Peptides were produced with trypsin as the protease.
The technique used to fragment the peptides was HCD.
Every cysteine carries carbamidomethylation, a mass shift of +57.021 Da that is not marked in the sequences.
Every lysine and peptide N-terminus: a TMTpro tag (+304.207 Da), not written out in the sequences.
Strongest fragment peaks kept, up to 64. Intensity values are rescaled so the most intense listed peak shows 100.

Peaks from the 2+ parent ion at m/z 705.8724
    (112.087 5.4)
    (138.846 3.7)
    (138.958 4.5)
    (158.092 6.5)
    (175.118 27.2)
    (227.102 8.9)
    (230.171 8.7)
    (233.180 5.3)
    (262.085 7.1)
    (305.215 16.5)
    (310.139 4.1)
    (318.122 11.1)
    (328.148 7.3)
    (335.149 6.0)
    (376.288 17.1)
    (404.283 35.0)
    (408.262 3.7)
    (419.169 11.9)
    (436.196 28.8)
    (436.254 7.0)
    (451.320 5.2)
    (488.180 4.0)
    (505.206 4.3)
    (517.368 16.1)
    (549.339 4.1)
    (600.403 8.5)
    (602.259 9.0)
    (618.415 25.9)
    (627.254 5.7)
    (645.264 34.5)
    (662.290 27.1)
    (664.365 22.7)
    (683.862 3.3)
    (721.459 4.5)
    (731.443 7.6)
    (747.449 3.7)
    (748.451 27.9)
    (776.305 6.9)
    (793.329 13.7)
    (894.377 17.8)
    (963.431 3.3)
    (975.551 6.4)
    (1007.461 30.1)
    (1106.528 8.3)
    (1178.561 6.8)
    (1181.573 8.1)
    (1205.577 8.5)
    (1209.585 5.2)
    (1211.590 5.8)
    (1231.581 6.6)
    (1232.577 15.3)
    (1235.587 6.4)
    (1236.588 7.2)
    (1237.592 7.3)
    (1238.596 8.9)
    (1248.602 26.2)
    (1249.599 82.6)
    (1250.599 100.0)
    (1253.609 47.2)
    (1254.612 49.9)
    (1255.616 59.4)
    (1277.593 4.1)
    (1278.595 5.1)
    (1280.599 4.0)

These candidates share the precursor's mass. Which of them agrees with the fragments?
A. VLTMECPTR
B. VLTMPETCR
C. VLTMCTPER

The answer is B. b and y ions with a match: 8 for A, 11 for B and 8 for C.

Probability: 0.99
Identified fragments:
m/z 112.087: Imm-R-17
m/z 158.092: y1-17
m/z 175.118: y1
m/z 305.215: intact tag
m/z 310.139: int. PET-18
m/z 318.122: y2-17
m/z 328.148: int. PET
m/z 335.149: y2
m/z 376.288: a1
m/z 404.283: b1
m/z 419.169: y3-17
m/z 436.196: y3
m/z 488.180: int. PETC
m/z 517.368: b2
m/z 600.403: b3-18
m/z 618.415: b3
m/z 645.264: y5-17
m/z 662.290: y5
m/z 731.443: b4-18
m/z 776.305: y6-17
m/z 793.329: y6
m/z 894.377: y7
m/z 975.551: b6
m/z 1007.461: y8